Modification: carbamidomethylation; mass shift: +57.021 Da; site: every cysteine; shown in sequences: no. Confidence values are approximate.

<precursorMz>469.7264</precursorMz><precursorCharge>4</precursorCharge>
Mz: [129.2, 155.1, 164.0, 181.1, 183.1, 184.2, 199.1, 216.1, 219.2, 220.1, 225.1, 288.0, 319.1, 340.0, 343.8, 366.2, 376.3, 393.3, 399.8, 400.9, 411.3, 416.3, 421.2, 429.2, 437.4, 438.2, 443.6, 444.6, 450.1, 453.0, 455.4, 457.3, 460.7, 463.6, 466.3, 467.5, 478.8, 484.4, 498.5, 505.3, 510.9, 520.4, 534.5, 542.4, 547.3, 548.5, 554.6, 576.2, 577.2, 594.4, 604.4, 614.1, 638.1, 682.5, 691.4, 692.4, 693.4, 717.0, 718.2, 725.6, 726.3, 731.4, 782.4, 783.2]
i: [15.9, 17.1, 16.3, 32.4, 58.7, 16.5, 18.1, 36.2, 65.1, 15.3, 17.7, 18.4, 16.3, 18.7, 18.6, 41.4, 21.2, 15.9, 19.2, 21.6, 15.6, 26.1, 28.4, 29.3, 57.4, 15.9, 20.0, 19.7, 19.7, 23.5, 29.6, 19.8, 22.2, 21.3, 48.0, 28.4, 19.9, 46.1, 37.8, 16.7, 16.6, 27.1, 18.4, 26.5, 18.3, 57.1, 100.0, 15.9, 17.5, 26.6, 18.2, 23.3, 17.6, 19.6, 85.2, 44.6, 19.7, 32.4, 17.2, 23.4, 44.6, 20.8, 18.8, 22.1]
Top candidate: SQPLSHDAHTAHQFGSR
Confidence: 99%
Elemental formula: C79H118N28O26 | Theoretical neutral mass: 1874.8772 Da | Precursor mass error: -0.4 ppm | Explained intensity: 26% | Cleavages seen: 9 of 16 | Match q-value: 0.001 | Protein: Methyltransferase type 11 (Mchl_5219, B7KVP6) | Protein positions: 2-18 | Taxon: Methylorubrum extorquens | Measured neutral mass: 1874.876 Da | Stretches of unproven order: S1-Q2, D7-A11, G15-R17
Annotated peaks: 199.1 [b2-NH3]; 216.1 [b2]; 319.1 [y3]; 366.2 [y6++]; 466.3 [y4]; 484.4 [y13+++]; 554.6 [y15+++]; 594.4 [y5]; 614.1 [y11++]; 682.5 [y12++]; 726.3 [y13++]; 731.4 [y6]; 782.4 [y14++]

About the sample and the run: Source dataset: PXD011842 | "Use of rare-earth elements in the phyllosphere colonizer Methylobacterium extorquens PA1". Material from Methylorubrum extorquens PA1 was analysed. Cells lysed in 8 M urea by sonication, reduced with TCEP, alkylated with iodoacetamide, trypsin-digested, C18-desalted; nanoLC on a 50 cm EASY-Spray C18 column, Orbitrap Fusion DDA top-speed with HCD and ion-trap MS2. Sample conditions: strain: PA1; material: bacterial cells. Peptides were generated by digestion with trypsin. MS2 spectra: HCD, acquired on Orbitrap Fusion. Fragment masses are of low resolution, good to about 0.5 m/z.